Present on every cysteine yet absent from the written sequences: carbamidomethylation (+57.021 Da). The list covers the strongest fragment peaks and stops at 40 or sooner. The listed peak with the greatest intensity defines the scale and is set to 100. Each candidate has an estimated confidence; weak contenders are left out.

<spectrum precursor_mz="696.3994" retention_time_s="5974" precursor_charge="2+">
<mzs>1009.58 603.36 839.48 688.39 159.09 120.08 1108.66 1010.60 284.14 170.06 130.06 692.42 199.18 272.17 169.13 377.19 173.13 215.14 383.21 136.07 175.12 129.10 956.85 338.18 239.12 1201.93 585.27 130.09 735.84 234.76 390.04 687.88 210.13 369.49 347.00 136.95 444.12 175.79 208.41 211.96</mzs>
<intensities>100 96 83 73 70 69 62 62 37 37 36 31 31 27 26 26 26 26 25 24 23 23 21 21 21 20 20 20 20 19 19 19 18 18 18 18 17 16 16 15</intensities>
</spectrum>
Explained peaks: {"175.12": "y1 +R", "272.17": "y2 +P", "692.42": "y6", "839.48": "y7 +F", "1009.58": "y9 +GL", "1108.66": "y10 +V", "603.36": "y11^2+ +P", "284.14": "b2 +WP", "383.21": "b3 +V", "687.88": "parent-17^2+", "120.08": "Imm-F", "159.09": "Imm-W"}
Ranking:
  WPVGLFGHLLPR, probability 99%
Mods: none; Elemental formula: C69H102N18O13; Error: -2.2 ppm; Explained intensity: 48%; Species: Saccharomyces cerevisiae; Observed mass: 1390.784 Da; Residues the ladder does not order: G4-L5, G7-L10

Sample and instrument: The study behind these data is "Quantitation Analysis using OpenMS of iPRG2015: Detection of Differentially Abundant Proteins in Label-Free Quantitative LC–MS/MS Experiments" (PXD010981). This one is from Saccharomyces cerevisiae. The sample: strain: S288c (ATCC 204508); material: tryptic digest of whole cells with spiked-in protein digests; spike-in mixture: sample 1. The digest was prepared with trypsin. Mass spectrometer Q Exactive, fragmentation HCD.